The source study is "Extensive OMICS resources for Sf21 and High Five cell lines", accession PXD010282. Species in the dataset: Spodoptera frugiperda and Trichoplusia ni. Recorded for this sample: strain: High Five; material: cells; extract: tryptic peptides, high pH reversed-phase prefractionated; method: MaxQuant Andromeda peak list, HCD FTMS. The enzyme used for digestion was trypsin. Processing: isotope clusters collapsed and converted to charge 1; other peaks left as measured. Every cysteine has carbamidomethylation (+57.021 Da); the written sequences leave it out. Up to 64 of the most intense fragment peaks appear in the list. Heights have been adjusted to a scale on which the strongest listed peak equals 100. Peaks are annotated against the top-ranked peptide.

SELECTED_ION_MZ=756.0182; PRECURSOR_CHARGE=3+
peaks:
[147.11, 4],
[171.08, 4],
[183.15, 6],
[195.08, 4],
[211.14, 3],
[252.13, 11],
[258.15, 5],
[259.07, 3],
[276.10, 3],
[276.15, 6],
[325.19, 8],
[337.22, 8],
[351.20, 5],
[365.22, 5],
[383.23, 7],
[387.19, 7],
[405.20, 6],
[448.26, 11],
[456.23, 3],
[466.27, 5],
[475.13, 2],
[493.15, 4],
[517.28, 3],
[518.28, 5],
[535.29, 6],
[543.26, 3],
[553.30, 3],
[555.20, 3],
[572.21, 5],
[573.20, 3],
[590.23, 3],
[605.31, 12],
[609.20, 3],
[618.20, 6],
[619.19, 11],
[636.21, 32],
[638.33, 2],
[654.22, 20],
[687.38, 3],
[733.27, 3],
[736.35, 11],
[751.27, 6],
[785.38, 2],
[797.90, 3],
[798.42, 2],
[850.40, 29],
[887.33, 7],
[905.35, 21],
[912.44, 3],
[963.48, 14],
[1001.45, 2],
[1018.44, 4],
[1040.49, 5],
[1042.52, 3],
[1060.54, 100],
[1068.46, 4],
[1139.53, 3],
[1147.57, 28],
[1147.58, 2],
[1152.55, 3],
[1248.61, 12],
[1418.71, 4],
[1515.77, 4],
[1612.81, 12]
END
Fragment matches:
y9 1060.54
b6-H2O 636.21
y7 850.40
y10 1147.57
b9 905.35
b6 654.22
y8 963.48
y5 605.31
y15 1612.81
y11 1248.61
y6 736.35
int(PPG) 252.13
int(PLN) 325.19
y3-H2O 387.19
b9-H2O 887.33
int(PL-CO) 183.15
y2 276.15
b7 751.27
y3 405.20
int(PPGL) 365.22
int(PPGLT) 466.27
y2-H2O 258.15
y4 518.28
b10 1018.44
y14 1515.77
b4-NH3 493.15
y13 1418.71
y1 147.11
int(PPGLTS) 553.30
b7-H2O 733.27
int(PL) 211.14
b6-CH4SO 590.23
y9-H2O 1042.52
int(PLNMS) 543.26
b2-NH3 259.07
b2 276.10
Best match: QM(ox)SM(ox)GSPPGLTSPLNMSIEEK, probability 0.99
Mods: oxidation on M2 and oxidation on M4
Formula: C93H156N24O35S3
Calculated monoisotopic mass: 2265.0327 Da
Precursor error: +0.0 ppm
Share of listed intensity explained: 78%
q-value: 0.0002